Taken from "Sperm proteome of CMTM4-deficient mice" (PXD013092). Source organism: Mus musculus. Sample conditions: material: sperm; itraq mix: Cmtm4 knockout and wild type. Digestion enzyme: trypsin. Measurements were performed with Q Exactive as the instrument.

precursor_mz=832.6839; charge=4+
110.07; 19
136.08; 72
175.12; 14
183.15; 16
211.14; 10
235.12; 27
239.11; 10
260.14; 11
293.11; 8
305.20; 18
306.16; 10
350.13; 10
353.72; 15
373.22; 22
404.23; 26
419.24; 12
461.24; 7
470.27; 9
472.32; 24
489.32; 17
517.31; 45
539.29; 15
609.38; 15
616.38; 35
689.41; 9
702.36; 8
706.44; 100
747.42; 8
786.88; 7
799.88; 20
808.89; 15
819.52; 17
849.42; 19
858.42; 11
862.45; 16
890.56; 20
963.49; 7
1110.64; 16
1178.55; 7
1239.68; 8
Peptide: (+144.10)-TTGIVMDSGDGVTHTVPIYEGYALPHAILR
ID confidence: 0.99
Other candidates: none in contention
Modified residues: an iTRAQ 4-plex tag on the N-terminus
Mass error: -0.8 ppm
Bond coverage: 17 of 29
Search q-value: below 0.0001
Neutral mass: 3326.706 Da
Order not shown by the fragments: T1-G3, S8-G11, V12-T15, P17-I18, G21-Y22, A27-L29
Marked peaks:
110.07; 19 [H immonium]
136.08; 72 [Y immonium]
175.12; 14 [y1]
183.15; 16 [internal-PI-CO]
211.14; 10 [internal-PI]
235.12; 27 [internal-PH]
239.11; 10 [internal-TH]
260.14; 11 [?]
293.11; 8 [internal-YE]
305.20; 18 [y5^2+]
306.16; 10 [internal-PHA]
350.13; 10 [internal-YEG]
353.72; 15 [y6^2+]
373.22; 22 [?]
404.23; 26 [b3]
419.24; 12 [internal-ALPH]
461.24; 7 [?]
470.27; 9 [?]
472.32; 24 [y4]
489.32; 17 [a4]
517.31; 45 [b4]
539.29; 15 [?]
609.38; 15 [y5]
616.38; 35 [b5]
689.41; 9 [y6-NH3]
702.36; 8 [?]
706.44; 100 [y6]
747.42; 8 [b6]
786.88; 7 [?]
799.88; 20 [b15-H2O^2+]
808.89; 15 [b15^2+]
819.52; 17 [y7]
849.42; 19 [b16-H2O^2+]
858.42; 11 [b16^2+]
862.45; 16 [b7]
890.56; 20 [y8]
963.49; 7 [b18^2+]
1110.64; 16 [y10]
1178.55; 7 [b11]
1239.68; 8 [y11]